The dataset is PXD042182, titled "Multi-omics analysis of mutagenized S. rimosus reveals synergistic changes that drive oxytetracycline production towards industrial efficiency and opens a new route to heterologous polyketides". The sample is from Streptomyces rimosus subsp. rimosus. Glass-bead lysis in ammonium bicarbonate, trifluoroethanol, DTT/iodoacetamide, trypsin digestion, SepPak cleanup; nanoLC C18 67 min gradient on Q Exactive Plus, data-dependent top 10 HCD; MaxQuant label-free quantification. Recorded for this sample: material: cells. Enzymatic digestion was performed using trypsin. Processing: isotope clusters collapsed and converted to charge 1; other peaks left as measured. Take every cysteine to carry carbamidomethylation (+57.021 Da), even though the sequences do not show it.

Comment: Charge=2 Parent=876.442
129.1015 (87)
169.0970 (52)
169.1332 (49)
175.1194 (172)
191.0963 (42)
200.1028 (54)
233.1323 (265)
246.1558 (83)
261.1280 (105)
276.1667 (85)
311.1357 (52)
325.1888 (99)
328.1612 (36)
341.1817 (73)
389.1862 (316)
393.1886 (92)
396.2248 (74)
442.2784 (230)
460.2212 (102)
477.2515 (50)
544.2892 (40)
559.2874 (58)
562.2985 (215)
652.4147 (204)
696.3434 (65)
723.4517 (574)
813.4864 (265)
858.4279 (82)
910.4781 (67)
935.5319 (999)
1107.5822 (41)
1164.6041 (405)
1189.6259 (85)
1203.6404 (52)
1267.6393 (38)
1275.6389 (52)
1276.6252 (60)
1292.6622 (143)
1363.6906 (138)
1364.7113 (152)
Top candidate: M(ox)IQAQGGDPDAPLPVAR (99%)
Elemental formula: C74H122N22O25S | Monoisotopic mass: 1750.8672 Da | Cleavages seen: 11 of 16 | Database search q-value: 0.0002 | Measured neutral mass: 1750.869 Da | Residues whose order the peaks leave open: M1-I2, G7-D8, P9-D10, P12-L13, P14-V15
Assigned peaks: {"175.1194": "y1 +R", "246.1558": "y2 +A", "442.2784": "y4 +PV", "652.4147": "y6 +PL", "723.4517": "y7 +A", "935.5319": "y9 +PD", "1107.5822": "y11 +GD", "1164.6041": "y12 +G", "1292.6622": "y13 +Q", "1363.6906": "y14 +A", "261.1280": "b2 +M(ox)I", "389.1862": "b3 +Q", "460.2212": "b4 +A", "1275.6389": "y13-NH3", "325.1888": "b3-CH4SO", "396.2248": "b4-CH4SO", "233.1323": "a2", "169.0970": "internal AP", "200.1028": "internal QA", "328.1612": "internal QAQ"}